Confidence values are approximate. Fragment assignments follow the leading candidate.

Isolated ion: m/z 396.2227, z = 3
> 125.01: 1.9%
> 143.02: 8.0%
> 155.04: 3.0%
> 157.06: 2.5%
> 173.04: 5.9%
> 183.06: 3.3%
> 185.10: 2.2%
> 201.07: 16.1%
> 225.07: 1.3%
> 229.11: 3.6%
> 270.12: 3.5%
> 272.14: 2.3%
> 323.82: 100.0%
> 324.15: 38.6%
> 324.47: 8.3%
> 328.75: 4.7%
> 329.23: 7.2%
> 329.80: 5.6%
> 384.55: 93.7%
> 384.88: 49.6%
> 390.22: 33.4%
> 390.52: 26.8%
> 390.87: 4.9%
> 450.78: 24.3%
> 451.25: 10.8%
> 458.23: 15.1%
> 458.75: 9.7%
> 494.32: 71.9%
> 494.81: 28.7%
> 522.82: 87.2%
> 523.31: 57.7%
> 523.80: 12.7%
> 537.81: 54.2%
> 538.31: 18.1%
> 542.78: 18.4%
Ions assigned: y8++ at 458.23 | y9++ +E at 522.82 | b2 +AA at 143.02 | b3 +E at 272.14 | b7++ at 328.75 | precursor-H2O+++ at 390.22
Peptide call: AAEIIASAERR
ID confidence: 85%
Modified residues: none
Chemical formula: C49H87N17O17
Share of listed intensity explained: 18%
Bonds covered: 3 of 10
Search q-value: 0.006
Protein: ATP synthase subunit b (atpF, A0A1E7YIZ8)
Measured neutral mass: 1185.646 Da

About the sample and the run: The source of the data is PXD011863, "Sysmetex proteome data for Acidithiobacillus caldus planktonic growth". Sampled organism(s): Acidithiobacillus caldus. The sample: material: planktonic cells. Digestion enzyme: trypsin. Spectrometer: LTQ Orbitrap Elite. Low-resolution MS/MS; allow 0.5 m/z on fragment masses.